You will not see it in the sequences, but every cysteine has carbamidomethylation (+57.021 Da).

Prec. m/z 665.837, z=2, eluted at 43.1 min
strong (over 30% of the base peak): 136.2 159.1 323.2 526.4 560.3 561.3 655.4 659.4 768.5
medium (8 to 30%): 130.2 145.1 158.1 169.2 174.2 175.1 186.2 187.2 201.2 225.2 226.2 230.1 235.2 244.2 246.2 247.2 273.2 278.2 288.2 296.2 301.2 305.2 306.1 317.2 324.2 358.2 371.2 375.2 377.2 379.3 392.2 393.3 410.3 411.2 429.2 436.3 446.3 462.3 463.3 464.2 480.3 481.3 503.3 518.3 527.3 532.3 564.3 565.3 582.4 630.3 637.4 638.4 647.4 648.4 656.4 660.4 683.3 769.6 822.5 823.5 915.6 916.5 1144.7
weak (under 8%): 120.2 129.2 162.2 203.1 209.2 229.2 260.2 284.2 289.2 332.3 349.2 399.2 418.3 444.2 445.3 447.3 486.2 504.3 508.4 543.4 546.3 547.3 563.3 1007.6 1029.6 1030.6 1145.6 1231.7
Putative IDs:
#1 VSDNFLEPAGGPK | 99%
PTMs: none
Elemental formula: C59H91N15O20
Calculated monoisotopic mass: 1329.6565 Da
Explained intensity: 34%
Cleavages seen: 11 of 12
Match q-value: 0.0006
Order not shown by the fragments: P12-K13
Peak assignments:
* 120.2 = imm(F)
* 129.2 = y1-H2O
* 130.2 = y1-NH3
* 159.1 = a2
* 169.2 = b2-H2O
* 244.2 = y2
* 301.2 = y3
* 358.2 = y4
* 399.2 = b4-NH3
* 429.2 = y5
* 508.4 = y6-H2O
* 526.4 = y6
* 527.3 = y6 M+1
* 546.3 = b5-NH3
* 563.3 = b5
* 655.4 = y7
* 656.4 = y7 M+1
* 659.4 = b6-NH3
* 660.4 = b6-NH3 M+1
* 768.5 = y8
* 769.6 = y8 M+1
* 915.6 = y9
* 916.5 = y9 M+1
* 1029.6 = y10
* 1144.7 = y11
* 1145.6 = y11 M+1
* 1231.7 = y12

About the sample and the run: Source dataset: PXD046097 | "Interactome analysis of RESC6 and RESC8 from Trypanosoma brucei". The sample derives from Trypanosoma brucei. Recorded for this sample: strain: procyclic form 29-13; material: mitochondrial extract; extract: streptavidin pulldown of biotinylated proteins; genotype: parental (no TurboID). The peptides result from digestion with trypsin. Which instrument and fragmentation? Orbitrap Fusion Lumos and HCD. Fragment tolerance: 0.5 m/z.